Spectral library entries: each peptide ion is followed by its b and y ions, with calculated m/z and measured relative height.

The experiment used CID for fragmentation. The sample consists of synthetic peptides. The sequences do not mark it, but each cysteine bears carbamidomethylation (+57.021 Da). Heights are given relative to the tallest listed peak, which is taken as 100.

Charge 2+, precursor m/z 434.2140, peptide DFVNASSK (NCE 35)
234.145 3 y2
263.103 48 b2
303.166 1 y6^2+
321.177 4 y3
362.171 17 b3
376.701 2 y7^2+
392.214 5 y4
476.214 2 b4
506.257 41 y5
547.251 3 b5
605.325 100 y6
634.283 1 b6

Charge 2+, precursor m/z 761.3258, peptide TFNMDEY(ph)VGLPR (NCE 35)
249.123 9 b2
272.172 100 y2
363.166 18 b3
385.256 27 y3
392.691 3 y6^2+
442.277 75 y4
457.213 10 y7^2+
494.207 14 b4
514.726 6 y8^2+
541.346 37 y5
580.246 7 y9^2+
609.234 23 b5
637.268 71 y10^2+
710.802 9 y11^2+
738.276 49 b6
784.375 46 y6
913.418 39 y7
981.306 18 b7
1028.445 84 y8
1080.374 27 b8
1137.396 21 b9
1159.485 32 y9
1250.480 95 b10
1273.528 29 y10
1347.533 5 b11

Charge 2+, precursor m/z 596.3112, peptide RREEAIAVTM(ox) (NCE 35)
267.101 25 y2
313.210 38 b2
378.212 12 b6^2+
413.730 62 b7^2+
463.264 100 b8^2+
513.788 88 b9^2+
550.291 12 y5
571.295 12 b4

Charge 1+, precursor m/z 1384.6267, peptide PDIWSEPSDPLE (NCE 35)
473.224 3 y4
512.250 7 b4
599.282 3 b5
657.309 81 y6
728.325 33 b6
786.352 8 y7
825.378 3 b7
873.384 11 y8
912.410 5 b8
1027.437 100 b9
1059.463 11 y9
1124.490 1 b10
1172.547 6 y10
1237.573 44 b11

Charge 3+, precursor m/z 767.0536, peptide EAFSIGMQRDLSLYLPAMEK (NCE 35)
276.155 4 y2
288.147 4 y5^2+
344.689 3 y6^2+
348.155 3 b3
407.196 3 y3
426.220 4 y7^2+
435.187 3 b4
478.233 2 y4
482.762 5 y8^2+
510.750 8 b9^2+
526.278 7 y9^2+
548.271 8 b5
568.264 13 b10^2+
575.286 75 y5
582.820 7 y10^2+
605.293 6 b6
624.806 21 b11^2+
640.334 8 y11^2+
668.322 32 b12^2+
688.370 46 y6
718.384 16 y12^2+
724.864 45 b13^2+
736.333 12 b7
782.414 5 y13^2+
806.395 24 b14^2+
847.934 7 y14^2+
851.433 100 y7
862.937 39 b15^2+
864.392 24 b8
876.445 86 y15^2+
911.464 3 b16^2+
932.987 10 y16^2+
964.517 31 y8
976.503 21 y17^2+
1012.503 11 b18^2+
1020.493 8 b9
1050.037 8 y18^2+
1051.549 48 y9
1077.024 8 b19^2+
1085.555 3 y19^2+
1135.520 2 b10
1164.633 3 y10
1248.604 5 b11
1279.660 2 y11
1335.636 4 b12

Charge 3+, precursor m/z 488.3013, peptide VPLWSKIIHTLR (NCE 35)
197.128 11 b2
263.658 11 y4^2+
310.213 6 b3
389.251 17 y3
440.790 6 y7^2+
469.297 11 b8^2+
526.310 22 y4
537.827 11 b9^2+
577.346 78 y9^2+
633.888 100 y10^2+
639.394 11 y5
682.414 61 y11^2+
752.478 11 y6

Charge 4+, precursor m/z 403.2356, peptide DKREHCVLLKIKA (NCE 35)
218.150 10 y2
230.168 6 y4^2+
265.140 6 b4^2+
276.126 13 b6^3+
286.710 10 y5^2+
309.148 6 b7^3+
331.234 39 y3
333.670 26 b5^2+
343.252 3 y6^2+
346.843 6 b8^3+
361.223 26 y9^3+
384.538 6 b9^3+
392.786 13 y7^2+
413.685 19 b6^2+
456.271 39 y11^3+
459.329 52 y4
463.219 97 b7^2+
464.931 13 b11^3+
472.802 32 y8^2+
498.969 6 y12^3+
507.629 100 b12^3+
519.761 71 b8^2+
529.273 10 b4
541.331 13 y9^2+
572.413 26 y5
576.303 52 b9^2+
640.351 16 b10^2+
666.332 3 b5
685.497 6 y6
696.893 19 b11^2+

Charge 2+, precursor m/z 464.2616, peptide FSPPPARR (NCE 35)
175.119 10 y1
235.108 2 b2
250.159 4 y4^2+
298.685 14 y5^2+
331.220 1 y2
347.211 100 y6^2+
377.206 3 b7^2+
390.727 11 y7^2+
402.257 2 y3
429.213 3 b4
499.310 8 y4
526.266 1 b5
596.363 11 y5
597.303 4 b6
693.415 4 y6
753.404 10 b7

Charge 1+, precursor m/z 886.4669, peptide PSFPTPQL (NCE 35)
332.160 3 b3
357.213 76 y3
429.213 2 b4
458.261 4 y4
530.261 28 b5
555.314 100 y5
627.314 4 b6
702.382 46 y6
755.372 32 b7
789.414 2 y7

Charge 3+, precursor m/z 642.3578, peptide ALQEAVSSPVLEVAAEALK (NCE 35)
185.128 2 b2
260.197 7 y2
266.160 2 y5^2+
301.679 2 y6^2+
313.187 9 b3
331.234 7 y3
351.213 7 y7^2+
415.735 7 y8^2+
442.230 18 b4
460.277 23 y4
472.277 25 y9^2+
513.267 27 b5
531.314 48 y5
570.337 11 y11^2+
602.351 95 y6
612.335 100 b6
613.853 55 y12^2+
657.369 5 y13^2+
699.367 5 b7
701.419 71 y7
706.903 18 y14^2+
742.422 18 y15^2+
786.399 5 b8
806.943 39 y16^2+
830.462 46 y8
870.973 93 y17^2+
883.452 4 b9
927.515 5 y18^2+
943.546 18 y9
982.520 7 b10
1042.614 5 y10
1095.604 4 b11
1224.647 5 b12

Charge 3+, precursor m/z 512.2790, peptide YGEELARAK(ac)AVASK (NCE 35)
221.092 13 b2
234.145 1 y2
305.182 2 y3
350.135 8 b3
404.250 2 y4
410.203 4 b7^2+
436.769 13 y8^2+
445.722 2 b8^2+
472.288 43 y9^2+
475.287 7 y5
479.177 7 b4
528.830 36 y10^2+
530.775 4 b9^2+
566.293 1 b10^2+
592.261 4 b5
593.351 59 y11^2+
615.828 1 b11^2+
645.393 3 y6
657.872 82 y12^2+
663.298 2 b6
686.383 100 y13^2+
716.430 6 y7

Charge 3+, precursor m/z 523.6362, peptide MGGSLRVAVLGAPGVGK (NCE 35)
189.069 1 b2
204.134 1 y2
229.142 2 y5^2+
349.713 17 y8^2+
351.192 2 b7^2+
386.710 14 b8^2+
399.248 6 y9^2+
436.245 30 b9^2+
446.207 1 b5
457.277 18 y5
484.300 5 y11^2+
492.787 90 b10^2+
528.314 2 y6
556.816 10 b12^2+
562.351 2 y12^2+
585.336 100 y7
602.308 3 b6
605.342 1 b13^2+
618.893 4 y13^2+
633.853 2 b14^2+
662.409 3 y14^2+
683.387 5 b15^2+
690.920 15 y15^2+
698.420 23 y8
701.376 3 b7
711.898 1 b16^2+
719.430 43 y16^2+
772.413 7 b8
797.488 8 y9
871.482 18 b9